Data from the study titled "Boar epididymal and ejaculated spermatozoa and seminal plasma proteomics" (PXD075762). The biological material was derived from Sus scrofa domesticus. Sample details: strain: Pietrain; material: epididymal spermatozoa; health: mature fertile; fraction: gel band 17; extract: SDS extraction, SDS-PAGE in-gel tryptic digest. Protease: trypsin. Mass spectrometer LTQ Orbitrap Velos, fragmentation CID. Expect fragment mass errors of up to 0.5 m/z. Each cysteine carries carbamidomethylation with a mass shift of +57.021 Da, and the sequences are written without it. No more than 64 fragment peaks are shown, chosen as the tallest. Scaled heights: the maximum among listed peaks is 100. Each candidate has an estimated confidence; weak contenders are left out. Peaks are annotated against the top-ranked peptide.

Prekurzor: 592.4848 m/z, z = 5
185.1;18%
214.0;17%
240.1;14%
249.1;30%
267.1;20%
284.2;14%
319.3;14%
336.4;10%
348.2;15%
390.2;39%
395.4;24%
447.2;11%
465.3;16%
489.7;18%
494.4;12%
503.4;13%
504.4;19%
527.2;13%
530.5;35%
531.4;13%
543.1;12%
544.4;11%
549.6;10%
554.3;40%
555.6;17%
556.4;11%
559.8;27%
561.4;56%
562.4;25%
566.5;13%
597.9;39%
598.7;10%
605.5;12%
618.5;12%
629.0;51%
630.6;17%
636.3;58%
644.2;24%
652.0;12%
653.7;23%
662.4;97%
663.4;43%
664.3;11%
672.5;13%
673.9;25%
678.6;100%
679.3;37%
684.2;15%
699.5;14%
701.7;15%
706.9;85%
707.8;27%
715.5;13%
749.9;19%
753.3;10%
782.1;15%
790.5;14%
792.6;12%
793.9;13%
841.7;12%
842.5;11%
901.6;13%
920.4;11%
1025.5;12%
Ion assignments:
- 319.3: y3
- 390.2: y4
- 504.4: y5
- 561.4: y6
- 662.4: y7
- 790.5: y8
- 597.9: y18+++
- 636.3: y19+++
- 706.9: y21+++
- 249.1: b2
- 348.2: b3
- 554.3: y11++ or y17-H2O+++
- 562.4: y6 isotope
- 663.4: y7 isotope
Proposed sequence: TM[Oxidation]VVHEKPDDLGRGGNEESTKTGNAGSR (prob. 0.99)
Intensity explained: 39%
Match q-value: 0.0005
Protein match: Superoxide dismutase [Cu-Zn] (SOD1, P04178)
Location: 116-143
Order not shown by the fragments: T1-M2, V4-K7, P8-D9, L11-T20, G26-R28